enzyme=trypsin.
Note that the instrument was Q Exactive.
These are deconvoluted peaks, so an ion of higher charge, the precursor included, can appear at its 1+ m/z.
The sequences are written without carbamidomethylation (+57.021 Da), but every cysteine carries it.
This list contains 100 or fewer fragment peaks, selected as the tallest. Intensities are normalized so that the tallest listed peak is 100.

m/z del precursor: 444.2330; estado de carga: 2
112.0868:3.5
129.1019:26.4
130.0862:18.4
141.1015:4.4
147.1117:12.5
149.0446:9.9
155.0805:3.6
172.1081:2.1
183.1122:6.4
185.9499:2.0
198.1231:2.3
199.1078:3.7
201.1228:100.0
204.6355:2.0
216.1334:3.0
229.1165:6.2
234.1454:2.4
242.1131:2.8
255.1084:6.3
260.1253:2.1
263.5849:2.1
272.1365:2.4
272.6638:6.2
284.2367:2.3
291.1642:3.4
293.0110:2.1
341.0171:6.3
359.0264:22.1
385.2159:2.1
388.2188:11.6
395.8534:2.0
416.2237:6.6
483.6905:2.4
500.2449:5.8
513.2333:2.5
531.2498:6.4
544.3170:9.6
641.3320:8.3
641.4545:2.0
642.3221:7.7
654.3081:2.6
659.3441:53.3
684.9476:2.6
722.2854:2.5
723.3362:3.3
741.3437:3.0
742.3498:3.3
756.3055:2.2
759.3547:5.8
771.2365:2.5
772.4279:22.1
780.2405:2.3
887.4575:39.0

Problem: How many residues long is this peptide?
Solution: The peptide has 8 residues.

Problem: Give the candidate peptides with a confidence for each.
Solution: {"DLN[Deamidated]RPGSK": "very high, 99%"}

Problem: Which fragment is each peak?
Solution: 147.1117 = y1; 234.1454 = y2; 291.1642 = y3; 388.2188 = y4; 544.3170 = y5; 272.6638 = y5(2+); 659.3441 = y6; 772.4279 = y7; 229.1165 = b2; 500.2449 = b4; 654.3081 = b6; 741.3437 = b7; 129.1019 = y1-H2O; 130.0862 = y1-NH3; 216.1334 = y2-H2O; 641.3320 = y6-H2O; 642.3221 = y6-NH3; 242.1131 = b4-NH3(2+); 723.3362 = b7-H2O; 201.1228 = a2; 887.4575 = prec; 155.0805 = internal PG; 272.1365 = internal N[Deamidated]R; 385.2159 = internal LN[Deamidated]R; 112.0868 = R-NH3 immonium

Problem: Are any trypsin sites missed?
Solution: None were missed.